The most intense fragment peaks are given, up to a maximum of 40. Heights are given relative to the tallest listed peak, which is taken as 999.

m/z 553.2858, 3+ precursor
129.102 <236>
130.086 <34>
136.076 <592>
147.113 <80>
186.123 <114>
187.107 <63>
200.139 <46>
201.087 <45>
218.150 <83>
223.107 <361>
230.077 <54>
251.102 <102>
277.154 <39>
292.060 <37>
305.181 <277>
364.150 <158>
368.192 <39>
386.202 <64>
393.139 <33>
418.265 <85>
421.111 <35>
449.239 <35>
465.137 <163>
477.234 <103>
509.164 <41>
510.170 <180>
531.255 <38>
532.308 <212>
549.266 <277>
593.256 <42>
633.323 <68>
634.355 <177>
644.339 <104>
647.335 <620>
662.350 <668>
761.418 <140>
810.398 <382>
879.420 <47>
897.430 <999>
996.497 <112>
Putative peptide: GKAEYLVSYDNLSAK
Confidence in the match: 99%
Other possibilities: none close
Modifications: none
Molecular formula: C74H116N18O25
Precursor mass error: -0.2 ppm
Intensity explained: 91%
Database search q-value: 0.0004
Source protein: Phycobilisome 32.1 kDa linker polypeptide, phycocyanin-associated, rod 2 (cpcC2, P73204)
Location: 242-256
Organism: Synechocystis sp.
Order not fixed by the main ion series: G1-K2, A3-E4
Annotation:
* 147.11 = y1
* 218.15 = y2
* 305.18 = y3
* 418.27 = y4
* 532.31 = y5
* 647.34 = y6
* 810.40 = y7
* 897.43 = y8
* 996.50 = y9
* 186.12 = b2
* 386.20 = b4
* 549.27 = b5
* 662.35 = b6
* 761.42 = b7
* 129.10 = y1-H2O
* 130.09 = y1-NH3
* 200.14 = y2-H2O
* 879.42 = y8-H2O
* 368.19 = b4-H2O
* 531.26 = b5-H2O
* 644.34 = b6-H2O
* 634.36 = a6
* 187.11 = int VS
* 201.09 = int AE
* 223.11 = int SY-CO
* 230.08 = int DN
* 251.10 = int SY
* 277.15 = int YL
* 364.15 = int AEY
* 393.14 = int YDN
* 477.23 = int AEYL
* 136.08 = immonium Y

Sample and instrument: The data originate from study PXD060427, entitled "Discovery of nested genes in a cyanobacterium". The sample derives from Synechocystis sp. PCC 6803. The study combined ribosome profiling and deep proteomics to identify nested genes in the cyanobacterium Synechocystis sp. PCC 6803. FLAG-tagged proteins, including nested-gene products and their host-gene products, with sfGFP-FLAG as control, were expressed from a rhamnose-inducible plasmid and subjected to anti-FLAG co-immunoprecipitation in triplicate. For digestion, trypsin was used. MS/MS acquired on Q Exactive HF. Charge deconvolution was applied to those fragments whose charge was readable.